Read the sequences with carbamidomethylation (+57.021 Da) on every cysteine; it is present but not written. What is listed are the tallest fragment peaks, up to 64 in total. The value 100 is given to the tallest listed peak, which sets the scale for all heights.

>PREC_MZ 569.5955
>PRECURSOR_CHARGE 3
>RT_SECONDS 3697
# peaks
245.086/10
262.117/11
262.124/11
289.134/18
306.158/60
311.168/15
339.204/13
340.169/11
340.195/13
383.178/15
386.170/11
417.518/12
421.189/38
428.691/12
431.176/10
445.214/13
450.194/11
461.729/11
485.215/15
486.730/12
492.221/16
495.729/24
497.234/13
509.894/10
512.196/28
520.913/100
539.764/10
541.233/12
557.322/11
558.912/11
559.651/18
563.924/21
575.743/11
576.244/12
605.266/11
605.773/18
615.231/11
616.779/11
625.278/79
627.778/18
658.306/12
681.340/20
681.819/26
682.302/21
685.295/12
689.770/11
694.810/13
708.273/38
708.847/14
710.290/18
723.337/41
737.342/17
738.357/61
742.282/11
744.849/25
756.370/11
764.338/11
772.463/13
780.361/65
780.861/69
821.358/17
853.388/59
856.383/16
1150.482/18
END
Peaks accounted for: [(306.158, "y2"), (421.189, "y3"), (681.340, "y5"), (738.357, "y6"), (853.388, "y7"), (495.729, "y8(2+)"), (1150.482, "y9"), (575.743, "y9(2+)"), (625.278, "y10(2+)"), (681.819, "y11(2+)"), (723.337, "y12(2+)"), (780.361, "y13(2+)"), (262.117, "b2"), (485.215, "b8(2+)"), (289.134, "y2-17"), (563.924, "precursor-17(3+)"), (512.196, "internal-VCHD"), (576.244, "y9(2+) 13C"), (780.861, "y13(2+) 13C")]
Call: FNT[-18.0106]LVCHDGLFDMR [90%]
Modified residues: dehydration on T3
Calculated mass: 1705.7705 Da
Error: -3.4 ppm
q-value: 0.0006
Stretches of unproven order: L10-F11, M13-R14

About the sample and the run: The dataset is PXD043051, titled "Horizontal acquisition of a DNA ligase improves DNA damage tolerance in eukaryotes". The sample was obtained from Adineta vaga. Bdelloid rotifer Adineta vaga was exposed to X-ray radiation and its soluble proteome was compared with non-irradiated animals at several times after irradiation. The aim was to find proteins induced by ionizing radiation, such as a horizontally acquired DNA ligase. Experimental condition: material: whole animal soluble protein extract. Proteolysis: trypsin. The measurements were made on timsTOF Pro.